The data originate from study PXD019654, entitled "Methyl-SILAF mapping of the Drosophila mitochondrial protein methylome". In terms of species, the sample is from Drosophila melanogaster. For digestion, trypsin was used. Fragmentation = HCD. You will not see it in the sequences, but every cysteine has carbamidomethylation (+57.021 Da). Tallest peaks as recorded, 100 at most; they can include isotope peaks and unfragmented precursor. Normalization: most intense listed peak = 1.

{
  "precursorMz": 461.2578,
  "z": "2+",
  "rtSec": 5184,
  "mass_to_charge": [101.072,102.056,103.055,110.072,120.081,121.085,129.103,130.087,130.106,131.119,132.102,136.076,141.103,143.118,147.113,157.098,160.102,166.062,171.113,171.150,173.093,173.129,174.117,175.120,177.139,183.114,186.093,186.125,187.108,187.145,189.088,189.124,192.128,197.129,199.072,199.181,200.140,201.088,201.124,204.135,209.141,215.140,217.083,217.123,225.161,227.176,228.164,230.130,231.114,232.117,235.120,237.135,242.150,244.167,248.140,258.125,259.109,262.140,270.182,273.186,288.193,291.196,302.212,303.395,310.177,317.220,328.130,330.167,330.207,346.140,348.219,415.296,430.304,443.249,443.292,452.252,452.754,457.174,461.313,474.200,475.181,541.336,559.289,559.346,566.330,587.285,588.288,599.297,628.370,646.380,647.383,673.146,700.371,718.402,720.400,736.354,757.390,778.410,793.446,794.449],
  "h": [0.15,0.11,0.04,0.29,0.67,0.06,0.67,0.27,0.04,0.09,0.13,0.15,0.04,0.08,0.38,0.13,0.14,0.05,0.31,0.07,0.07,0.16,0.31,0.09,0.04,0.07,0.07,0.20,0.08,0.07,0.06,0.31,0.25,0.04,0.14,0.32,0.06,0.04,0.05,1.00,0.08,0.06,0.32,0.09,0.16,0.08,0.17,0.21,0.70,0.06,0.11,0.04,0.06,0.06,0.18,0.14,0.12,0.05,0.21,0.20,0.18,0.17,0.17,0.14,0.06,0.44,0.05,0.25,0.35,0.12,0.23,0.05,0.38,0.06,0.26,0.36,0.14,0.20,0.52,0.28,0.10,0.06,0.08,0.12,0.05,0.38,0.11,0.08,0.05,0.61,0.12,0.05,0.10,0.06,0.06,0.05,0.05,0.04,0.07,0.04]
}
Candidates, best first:
1. QFSELLGK (almost certain, 99%)
Mods: none; Formula: C42H68N10O13; Theoretical neutral mass: 920.4967 Da; Error: +4.7 ppm; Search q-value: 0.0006; From protein: Small ribosomal subunit protein uS9m (mRpS9, Q8SXF0); Precursor neutral mass: 920.501 Da; Order not fixed by the main ion series: none
Assignments: 204.14 y2+; 129.10 y1-H2O+; 120.08 immonium F; 646.38 y6+; 317.22 y3+; 147.11 y1+; 587.29 b5-H2O+; 430.30 y4+; 452.25 precursor-H2O++; 474.20 b4-H2O+; 130.09 y1-NH3+; 330.17 SEL internal; 186.13 y2-H2O+; 248.14 a2+; 101.07 a1+; 258.13 b2-H2O+; 452.75 precursor-H2O++ 13C; 559.35 y5+; 346.14 b3-NH3+; 647.38 y6+ 13C; 259.11 b2-NH3+; 102.06 immonium E; 588.29 b5-H2O+ 13C; 700.37 b6-H2O+; 475.18 b4-NH3+; 187.11 y2-NH3+; 793.45 y7+; 443.25 SELL internal; 121.09 immonium F 13C; 541.34 y5-H2O+; 757.39 b7-H2O+; 628.37 y6-H2O+; 130.11 y1-H2O+ 13C; 794.45 y7+ 13C